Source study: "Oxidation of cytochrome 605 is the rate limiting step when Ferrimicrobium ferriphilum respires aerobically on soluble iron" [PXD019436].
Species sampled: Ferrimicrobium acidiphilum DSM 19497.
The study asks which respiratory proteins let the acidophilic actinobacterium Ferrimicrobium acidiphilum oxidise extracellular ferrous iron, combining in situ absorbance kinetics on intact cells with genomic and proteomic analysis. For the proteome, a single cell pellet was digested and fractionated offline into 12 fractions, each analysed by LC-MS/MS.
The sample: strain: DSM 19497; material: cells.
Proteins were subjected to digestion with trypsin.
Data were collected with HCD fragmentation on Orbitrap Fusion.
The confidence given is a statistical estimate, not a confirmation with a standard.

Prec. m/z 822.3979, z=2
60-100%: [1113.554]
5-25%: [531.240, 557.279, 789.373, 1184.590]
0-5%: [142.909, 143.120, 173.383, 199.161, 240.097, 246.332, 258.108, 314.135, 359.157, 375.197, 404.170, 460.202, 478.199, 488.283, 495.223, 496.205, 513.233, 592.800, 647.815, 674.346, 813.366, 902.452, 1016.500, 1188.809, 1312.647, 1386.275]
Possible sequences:
- TTEQAPNLDADIAER (0.99)
Elemental formula: C67H110N20O28; Theoretical neutral mass: 1642.7798 Da; Error: +0.9 ppm; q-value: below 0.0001; Taxon: Ferrimicrobium acidiphilum; Observed mass: 1642.781 Da; Specificity: one end was not made by the enzyme; Order not shown by the fragments: T1-E3, A10-D11, A13-R15
Interpreted peaks: {"1113.55": "y10", "1184.59": "y11", "531.24": "b5", "557.28": "y10^2+", "789.37": "y7", "513.23": "b5-H2O", "1016.50": "y9", "1312.65": "y12", "460.20": "b4", "488.28": "y4", "592.80": "y11^2+", "674.35": "y6", "902.45": "y8", "314.14": "b3-H2O", "258.11": "EQ internal", "375.20": "y3", "240.10": "EQ-H2O internal", "359.16": "TEQ internal"}